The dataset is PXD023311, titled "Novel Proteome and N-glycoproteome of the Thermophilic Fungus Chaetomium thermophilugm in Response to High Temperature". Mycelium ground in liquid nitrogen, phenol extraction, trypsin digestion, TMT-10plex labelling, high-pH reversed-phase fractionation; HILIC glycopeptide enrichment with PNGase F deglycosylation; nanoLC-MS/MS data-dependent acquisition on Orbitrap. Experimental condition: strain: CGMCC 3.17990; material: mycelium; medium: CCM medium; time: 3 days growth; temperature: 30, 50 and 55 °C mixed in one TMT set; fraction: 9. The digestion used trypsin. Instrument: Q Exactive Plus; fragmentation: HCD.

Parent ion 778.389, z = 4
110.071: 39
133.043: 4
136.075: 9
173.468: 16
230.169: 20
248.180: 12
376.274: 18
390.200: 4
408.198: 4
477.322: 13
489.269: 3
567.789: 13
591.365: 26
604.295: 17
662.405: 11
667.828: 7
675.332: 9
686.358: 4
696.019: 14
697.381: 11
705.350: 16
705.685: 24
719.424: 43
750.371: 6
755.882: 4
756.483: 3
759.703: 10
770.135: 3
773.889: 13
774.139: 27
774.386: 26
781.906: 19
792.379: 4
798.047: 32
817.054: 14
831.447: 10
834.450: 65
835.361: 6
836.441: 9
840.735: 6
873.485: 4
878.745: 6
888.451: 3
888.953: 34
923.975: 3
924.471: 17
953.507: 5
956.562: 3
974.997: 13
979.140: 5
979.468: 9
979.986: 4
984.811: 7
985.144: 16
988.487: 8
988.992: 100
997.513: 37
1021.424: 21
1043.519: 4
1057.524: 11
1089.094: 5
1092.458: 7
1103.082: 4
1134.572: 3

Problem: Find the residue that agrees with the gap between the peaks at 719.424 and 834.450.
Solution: A difference of 115.026 is observed; it matches asparagine (N) with deamidation, residue mass 115.027.

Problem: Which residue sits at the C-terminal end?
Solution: It is lysine (K).

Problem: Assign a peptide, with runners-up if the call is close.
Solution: [+229.1629]-C[+57.0215]VDAC[+57.0215]ADALK[+229.1629]VDAEHYN[+0.9840]GANTK[+229.1629] - very strong

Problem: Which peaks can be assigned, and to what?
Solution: b14^2 (988.99) | y6 (834.45) | y5 (719.42) | immonium H (110.07) | y7 (997.51) | b12^2 (888.95) | b17^3 (798.05) | parent-NH3^4 (774.14) | y3 (591.37) | parent-NH3^4 M+1 (774.39) | b15^3 M+1 (705.69) | b7 (1021.42) | cleaved tag (230.17) | b10^2 (781.91) | y1 (376.27) | b3 (604.30) | b13^2 (924.47) | b15^3 (705.35) | b18^3 (817.05) | y2 (477.32) | y8^2 (567.79) | parent-H2O^4 (773.89) | y15^3 (697.38) | y4 (662.41) | b15^2 (1057.52) | b11^2 (831.45) | b16^3 (759.70) | b4 (675.33) | immonium Y (136.08) | y10^2 (667.83) | b8 (1092.46) | b19^3 (840.74) | b5 (835.36) | b20^3 (878.75) | y13^2 (953.51) | immonium C(cam) (133.04) | b1 (390.20) | b14-H2O^2 (979.99) | y16^2 (1103.08) | y8 (1134.57) | b2 (489.27)

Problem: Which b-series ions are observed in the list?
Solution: b1, b2, b3, b4, b5, b7, b8, b10, b11, b12, b13, b14, b15, b16, b17, b18, b19 and b20.

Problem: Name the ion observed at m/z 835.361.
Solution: It is b5 at m/z 835.361: the first 5 residues (CVDAC), charge 1+.